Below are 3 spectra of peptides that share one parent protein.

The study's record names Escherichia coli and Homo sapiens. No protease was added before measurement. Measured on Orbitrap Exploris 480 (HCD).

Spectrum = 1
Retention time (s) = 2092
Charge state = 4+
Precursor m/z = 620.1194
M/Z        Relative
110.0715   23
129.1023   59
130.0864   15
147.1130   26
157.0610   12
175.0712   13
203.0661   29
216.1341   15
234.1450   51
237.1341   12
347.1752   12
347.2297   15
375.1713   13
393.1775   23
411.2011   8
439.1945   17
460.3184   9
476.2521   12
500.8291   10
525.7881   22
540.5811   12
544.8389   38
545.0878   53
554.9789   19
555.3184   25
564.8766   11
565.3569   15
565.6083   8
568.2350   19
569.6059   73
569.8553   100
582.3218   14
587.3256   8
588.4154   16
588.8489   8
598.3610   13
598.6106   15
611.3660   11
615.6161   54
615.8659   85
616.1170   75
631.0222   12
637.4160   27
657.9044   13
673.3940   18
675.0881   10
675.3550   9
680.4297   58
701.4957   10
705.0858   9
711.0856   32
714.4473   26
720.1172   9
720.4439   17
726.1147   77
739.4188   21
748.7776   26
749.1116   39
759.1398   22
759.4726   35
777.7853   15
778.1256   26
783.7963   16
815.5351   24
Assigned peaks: y1 (147.1130), y2 (234.1450), y3 (347.2297), y4 (460.3184), y5 (588.4154), y6 (701.4957), y7 (815.5351), y9^2 (500.8291), y10^2 (564.8766), y12^2 (657.9044), y13^2 (714.4473), y17^3 (637.4160), y18^3 (680.4297), y19^3 (726.1147), y19^4 (544.8389), y20^3 (759.1398), y20^4 (569.6059), y21^4 (598.3610), b2 (203.0661), b4 (439.1945), b5 (568.2350), b8^2 (476.2521), b9^2 (525.7881), b10^2 (582.3218), b12^2 (675.3550), b13^2 (739.4188), b15^3 (554.9789), b18^3 (673.3940), b19^3 (711.0856), b20^3 (748.7776), b21^3 (777.7853), y1-H2O (129.1023), y1-NH3 (130.0864), y2-H2O (216.1341), a2 (175.0712), a4 (411.2011), precursor-H2O^4 (615.6161), precursor-NH3^4 (615.8659), internal VH (237.1341), imm H (110.0715), y19^4 isotope (545.0878), b15^3 isotope (555.3184), y20^4 isotope (569.8553), y21^4 isotope (598.6106), precursor-NH3^4 isotope (616.1170), b20^3 isotope (749.1116), y20^3 isotope (759.4726), b21^3 isotope (778.1256)
Peptide: SDVHEVRKVLGEKGKNIKIISK, 0.99

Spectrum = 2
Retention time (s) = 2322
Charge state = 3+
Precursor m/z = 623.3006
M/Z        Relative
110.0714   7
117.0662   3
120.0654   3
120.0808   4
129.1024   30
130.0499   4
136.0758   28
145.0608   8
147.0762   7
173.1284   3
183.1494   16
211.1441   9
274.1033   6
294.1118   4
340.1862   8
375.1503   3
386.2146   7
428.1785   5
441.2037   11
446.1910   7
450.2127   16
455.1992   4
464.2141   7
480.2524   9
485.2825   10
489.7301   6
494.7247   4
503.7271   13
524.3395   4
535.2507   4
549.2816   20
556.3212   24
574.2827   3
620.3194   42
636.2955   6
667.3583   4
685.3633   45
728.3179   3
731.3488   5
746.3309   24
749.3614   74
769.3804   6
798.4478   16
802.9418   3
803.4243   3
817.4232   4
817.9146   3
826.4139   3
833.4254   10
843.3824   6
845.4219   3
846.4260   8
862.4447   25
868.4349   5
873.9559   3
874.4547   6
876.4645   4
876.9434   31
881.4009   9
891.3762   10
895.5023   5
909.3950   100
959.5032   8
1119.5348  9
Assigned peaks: y1 (147.0762), y2 (294.1118), y3 (450.2127), y4 (549.2816), y5 (620.3194), y6 (749.3614), y7 (862.4447), y8 (959.5032), y8^2 (480.2524), b2 (145.0608), b3 (274.1033), b4 (375.1503), b5 (446.1910), b6 (574.2827), b8 (746.3309), b9 (909.3950), b9^2 (455.1992), b10^2 (503.7271), b11 (1119.5348), y1-NH3 (130.0499), y3-CH4SO (386.2146), y4-CH4SO (485.2825), y5-CH4SO (556.3212), y6-CH4SO (685.3633), y6-H2O (731.3488), y7-CH4SO (798.4478), y7-NH3 (845.4219), y8-CH4SO (895.5023), b5-H2O (428.1785), b8-H2O (728.3179), b9-H2O (891.3762), b10-H2O^2 (494.7247), a2 (117.0662), a9 (881.4009), internal PL-CO (183.1494), internal PL (211.1441), internal PLE (340.1862), internal KGDY (464.2141), imm Y (136.0758)
Peptide: SGETAKGDYPLEAVRM[Oxidation]Q, 0.99

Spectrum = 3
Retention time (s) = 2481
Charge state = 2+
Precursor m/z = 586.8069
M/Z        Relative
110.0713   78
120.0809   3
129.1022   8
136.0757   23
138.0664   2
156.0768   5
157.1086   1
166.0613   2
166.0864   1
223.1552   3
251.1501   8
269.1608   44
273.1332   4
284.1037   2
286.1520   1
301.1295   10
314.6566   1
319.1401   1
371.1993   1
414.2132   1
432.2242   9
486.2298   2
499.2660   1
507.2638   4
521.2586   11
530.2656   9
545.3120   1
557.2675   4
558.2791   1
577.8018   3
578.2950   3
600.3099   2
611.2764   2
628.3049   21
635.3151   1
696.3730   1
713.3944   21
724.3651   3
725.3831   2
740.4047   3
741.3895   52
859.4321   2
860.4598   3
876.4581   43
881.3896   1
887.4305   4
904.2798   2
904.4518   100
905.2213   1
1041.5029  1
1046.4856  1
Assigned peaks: y2 (269.1608), y3 (432.2242), y4 (545.3120), b2 (286.1520), b4 (486.2298), b5 (557.2675), b6 (628.3049), b6^2 (314.6566), b7 (741.3895), b7^2 (371.1993), b8 (904.4518), b9 (1041.5029), b9^2 (521.2586), y2-H2O (251.1501), y3-H2O (414.2132), b6-NH3 (611.2764), b7-NH3 (724.3651), b8-NH3 (887.4305), a6 (600.3099), a7 (713.3944), a8 (876.4581), precursor-H2O^2 (577.8018), precursor-NH3^2 (578.2950), internal YH-CO (273.1332), internal YH (301.1295), imm H (110.0713), imm Y (136.0757)
Peptide: REAEAAIYHL, 0.99

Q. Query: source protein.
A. Pyruvate kinase PKM (PKM, P14618, Homo sapiens).

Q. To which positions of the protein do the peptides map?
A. SDVHEVRKVLGEKGKNIKIISK (249-270), SGETAKGDYPLEAVRMQ (362-378), REAEAAIYHL (383-392).

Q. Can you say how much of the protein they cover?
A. Out of 531 residues, 49; that is 9%.